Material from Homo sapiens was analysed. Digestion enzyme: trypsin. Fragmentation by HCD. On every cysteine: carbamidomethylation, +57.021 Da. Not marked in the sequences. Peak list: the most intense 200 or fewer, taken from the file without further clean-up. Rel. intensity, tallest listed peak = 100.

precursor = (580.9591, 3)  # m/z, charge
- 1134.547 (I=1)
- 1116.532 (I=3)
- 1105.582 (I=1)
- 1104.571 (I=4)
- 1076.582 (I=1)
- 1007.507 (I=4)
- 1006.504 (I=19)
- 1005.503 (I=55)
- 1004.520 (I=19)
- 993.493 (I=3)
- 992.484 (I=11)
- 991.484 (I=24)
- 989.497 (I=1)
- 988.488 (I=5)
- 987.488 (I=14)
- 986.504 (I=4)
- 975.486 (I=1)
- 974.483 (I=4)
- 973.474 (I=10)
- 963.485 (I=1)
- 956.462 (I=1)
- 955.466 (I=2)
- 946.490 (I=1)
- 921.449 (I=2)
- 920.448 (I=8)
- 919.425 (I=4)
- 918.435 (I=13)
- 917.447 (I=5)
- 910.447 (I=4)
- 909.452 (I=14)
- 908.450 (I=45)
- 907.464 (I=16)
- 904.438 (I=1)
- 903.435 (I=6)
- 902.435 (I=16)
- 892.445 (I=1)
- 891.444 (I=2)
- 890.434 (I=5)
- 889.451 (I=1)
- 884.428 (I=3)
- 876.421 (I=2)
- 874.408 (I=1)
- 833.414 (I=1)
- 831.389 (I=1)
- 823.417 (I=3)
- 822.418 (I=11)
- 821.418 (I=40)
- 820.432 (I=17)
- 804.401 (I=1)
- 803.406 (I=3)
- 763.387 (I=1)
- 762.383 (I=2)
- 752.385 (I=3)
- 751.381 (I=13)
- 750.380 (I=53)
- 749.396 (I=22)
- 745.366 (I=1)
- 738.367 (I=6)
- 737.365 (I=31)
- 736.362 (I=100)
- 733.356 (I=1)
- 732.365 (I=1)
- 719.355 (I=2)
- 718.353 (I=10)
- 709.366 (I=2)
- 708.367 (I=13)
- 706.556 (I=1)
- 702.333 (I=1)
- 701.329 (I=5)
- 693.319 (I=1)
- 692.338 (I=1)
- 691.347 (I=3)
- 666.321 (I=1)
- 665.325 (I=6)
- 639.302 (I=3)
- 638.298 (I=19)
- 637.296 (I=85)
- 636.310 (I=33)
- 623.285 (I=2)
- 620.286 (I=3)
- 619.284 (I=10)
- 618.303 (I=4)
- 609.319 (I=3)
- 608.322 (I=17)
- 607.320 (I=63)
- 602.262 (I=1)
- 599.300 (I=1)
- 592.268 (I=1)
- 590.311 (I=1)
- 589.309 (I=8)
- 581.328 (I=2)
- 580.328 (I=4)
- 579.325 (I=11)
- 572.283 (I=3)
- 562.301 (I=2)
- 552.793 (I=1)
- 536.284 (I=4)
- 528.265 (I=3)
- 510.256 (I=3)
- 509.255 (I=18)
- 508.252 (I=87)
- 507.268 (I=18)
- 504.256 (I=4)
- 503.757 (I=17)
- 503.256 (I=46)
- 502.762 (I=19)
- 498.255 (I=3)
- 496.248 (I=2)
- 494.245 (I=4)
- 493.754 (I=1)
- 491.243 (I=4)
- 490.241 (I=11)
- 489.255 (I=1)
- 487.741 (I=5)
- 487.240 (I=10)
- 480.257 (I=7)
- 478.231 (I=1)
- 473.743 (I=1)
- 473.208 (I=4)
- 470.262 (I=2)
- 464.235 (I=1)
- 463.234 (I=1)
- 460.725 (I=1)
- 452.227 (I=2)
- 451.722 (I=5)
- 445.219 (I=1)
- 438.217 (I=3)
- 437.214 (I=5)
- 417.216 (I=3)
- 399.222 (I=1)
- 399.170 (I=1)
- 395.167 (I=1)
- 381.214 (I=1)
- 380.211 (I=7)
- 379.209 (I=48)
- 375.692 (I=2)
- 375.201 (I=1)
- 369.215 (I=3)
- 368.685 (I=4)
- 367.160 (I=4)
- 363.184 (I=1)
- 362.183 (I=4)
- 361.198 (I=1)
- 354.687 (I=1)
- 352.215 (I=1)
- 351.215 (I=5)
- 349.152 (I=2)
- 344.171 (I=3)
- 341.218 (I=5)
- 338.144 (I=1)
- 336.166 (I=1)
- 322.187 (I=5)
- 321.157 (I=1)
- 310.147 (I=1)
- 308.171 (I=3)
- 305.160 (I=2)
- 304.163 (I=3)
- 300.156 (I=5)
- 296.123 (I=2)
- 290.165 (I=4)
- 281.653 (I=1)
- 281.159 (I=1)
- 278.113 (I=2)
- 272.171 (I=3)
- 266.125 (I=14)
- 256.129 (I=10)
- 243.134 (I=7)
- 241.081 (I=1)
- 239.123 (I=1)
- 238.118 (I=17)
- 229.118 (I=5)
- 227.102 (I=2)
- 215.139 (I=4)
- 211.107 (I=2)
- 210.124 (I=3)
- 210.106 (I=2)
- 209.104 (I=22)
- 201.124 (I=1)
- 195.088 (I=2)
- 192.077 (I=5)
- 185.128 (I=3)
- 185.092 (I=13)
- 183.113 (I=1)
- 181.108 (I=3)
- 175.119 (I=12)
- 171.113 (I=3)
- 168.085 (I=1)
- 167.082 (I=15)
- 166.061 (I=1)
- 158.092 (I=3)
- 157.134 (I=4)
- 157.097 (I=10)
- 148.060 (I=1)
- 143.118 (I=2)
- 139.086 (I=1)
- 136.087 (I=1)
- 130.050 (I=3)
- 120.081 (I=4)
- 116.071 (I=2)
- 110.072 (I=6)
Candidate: AHGLEVEPSALEQ(+0.98)GFR
Confidence: 0.50
Other candidates: AHGLEVEPSALEQGFR with an M+1 precursor [0.50]
Protein: Haloacid dehalogenase-like hydrolase domain-containing protein 3 (HDHD3, Q9BSH5); Position in protein: 35-50; Precursor neutral mass: 1739.855 Da
Assignments (best match):
- b7, 736.362
- b5, 508.252
- y5, 637.296
- b6, 607.320
- y9, 1005.503
- y6, 750.380
- b4, 379.209
- y9^2, 503.256
- y8, 908.450
- y7, 821.418
- b7 isotope, 737.365
- b10, 991.484
- b2, 209.104
- y5 isotope, 638.298
- y9 isotope, 1006.504
- b5 isotope, 509.255
- int PSA-18, 238.118
- b6 isotope, 608.322
- y9^2 isotope, 503.757
- b9-18, 902.435
- int PS-18, 167.082
- b3, 266.125
- y8 isotope, 909.452
- y9-18, 987.488
- int PS, 185.092
- y6 isotope, 751.381
- a7, 708.367
- y1, 175.119
- b5-18, 490.241
- y7 isotope, 822.418
- b10 isotope, 992.484
- a6, 579.325
- int PS-28, 157.097
- b10-18^2, 487.240
- int PSA, 256.129
- y5-18, 619.284
- b7-18, 718.353
- b10-18, 973.474
- b6-18, 589.309
- b9, 920.448
- b4 isotope, 380.211
- int LE, 243.134
- a5, 480.257
- b9-18 isotope, 903.435
- immonium H, 110.072
- b7 2nd isotope, 738.367
- y9-18 isotope, 988.488
- b9-18^2, 451.722
- int GLE, 300.156
- b14-18^2, 701.329
- int HGLE, 437.214
- y8-18, 890.434
- y2, 322.187
- a4, 351.215
- b10-18^2 isotope, 487.741
- int EV, 229.118
- y9 2nd isotope, 1007.507
- y9-18^2, 494.245
- b7^2, 368.685
- immonium F, 120.081
- int LE-28, 215.139
- y9^2 2nd isotope, 504.256
- b10-18 isotope, 974.483
- int AL-28, 157.134
- a6 isotope, 580.328
- b11, 1104.571
- b5-18 isotope, 491.243
- y3-17, 362.183
- int PSAL, 369.215
- y5-18 isotope, 620.286
- b8^2, 417.216
- int AL, 185.128
- y1-17, 158.092
- a2, 181.108
- int PSALE, 498.255
- y10-18, 1116.532
- y6 2nd isotope, 752.385
- int GL, 171.113
- b5 2nd isotope, 510.256
- y7-18, 803.406
- y7 2nd isotope, 823.417
- int HGLE isotope, 438.217
- y5 2nd isotope, 639.302
- b6^2, 304.163
- b10 2nd isotope, 993.493
- int HGL, 308.171
- b9-18^2 isotope, 452.227
- b7-18 isotope, 719.355
- int HG, 195.088
- b9 isotope, 921.449
- a7 isotope, 709.366
- y6^2, 375.692
- y2-17, 305.160
- int GL-28, 143.118
- b10^2, 496.248
- int EP, 227.102
- y8-18 isotope, 891.444
- a6 2nd isotope, 581.328
- int EV-18, 211.107
- b2 isotope, 210.106
- b9-18 2nd isotope, 904.438
- b10-18 2nd isotope, 975.486
- int GLEV, 399.222
- b6-18 isotope, 590.311
- b4-18, 361.198
- y10, 1134.547
- int EV-28, 201.124
- y6-17, 733.356
- int PSA-18 isotope, 239.123
- b4 2nd isotope, 381.214
- b11^2, 552.793
- a10, 963.485
- int PS-18 isotope, 168.085
- y6-18, 732.365
- y9-18 2nd isotope, 989.497
- b9^2, 460.725
- a4 isotope, 352.215
- b11 isotope, 1105.582
- y8-18 2nd isotope, 892.445
- y5-18^2, 310.147
- b8, 833.414
- y3-17 isotope, 363.184